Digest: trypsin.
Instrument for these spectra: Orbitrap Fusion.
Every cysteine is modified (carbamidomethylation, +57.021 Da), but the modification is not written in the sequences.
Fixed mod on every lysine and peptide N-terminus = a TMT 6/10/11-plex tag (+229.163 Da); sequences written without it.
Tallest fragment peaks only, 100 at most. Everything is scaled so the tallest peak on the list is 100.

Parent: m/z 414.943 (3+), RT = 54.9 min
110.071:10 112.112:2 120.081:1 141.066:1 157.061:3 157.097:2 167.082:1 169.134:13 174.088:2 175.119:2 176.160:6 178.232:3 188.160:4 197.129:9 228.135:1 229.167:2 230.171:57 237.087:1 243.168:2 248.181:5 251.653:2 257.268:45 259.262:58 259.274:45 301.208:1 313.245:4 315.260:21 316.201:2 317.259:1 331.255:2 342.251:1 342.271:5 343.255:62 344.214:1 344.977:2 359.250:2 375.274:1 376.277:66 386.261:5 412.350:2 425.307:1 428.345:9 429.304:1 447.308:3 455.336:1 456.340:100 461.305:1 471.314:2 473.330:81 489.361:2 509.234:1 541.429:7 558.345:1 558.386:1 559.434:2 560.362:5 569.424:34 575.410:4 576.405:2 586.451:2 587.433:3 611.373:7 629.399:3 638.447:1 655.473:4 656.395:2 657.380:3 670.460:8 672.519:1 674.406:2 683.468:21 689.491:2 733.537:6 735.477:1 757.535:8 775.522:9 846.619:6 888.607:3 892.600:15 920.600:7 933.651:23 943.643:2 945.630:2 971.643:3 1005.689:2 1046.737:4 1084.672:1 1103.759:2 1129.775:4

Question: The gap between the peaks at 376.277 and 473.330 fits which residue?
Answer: Peak-to-peak difference 97.053; matches proline (P), residue mass 97.053.

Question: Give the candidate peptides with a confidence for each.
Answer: ILINSPK - very strong

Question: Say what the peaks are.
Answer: [(228.135, "internal IN"), (230.171, "cleaved tag"), (315.260, "a1"), (343.255, "b1"), (359.250, "y1-NH3"), (376.277, "y1"), (428.345, "a2"), (456.340, "b2"), (473.330, "y2"), (541.429, "a3"), (560.362, "y3"), (569.424, "b3"), (655.473, "a4"), (656.395, "y4-H2O"), (657.380, "y4-NH3"), (674.406, "y4"), (683.468, "b4")]

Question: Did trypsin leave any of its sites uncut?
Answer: Count: 0.

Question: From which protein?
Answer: 2,3-bisphosphoglycerate-independent phosphoglycerate mutase (gpmI, P39773), residues 358 to 364.

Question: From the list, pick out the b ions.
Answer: b1, b2, b3 and b4.

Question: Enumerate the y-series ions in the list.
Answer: y1, y2, y3 and y4.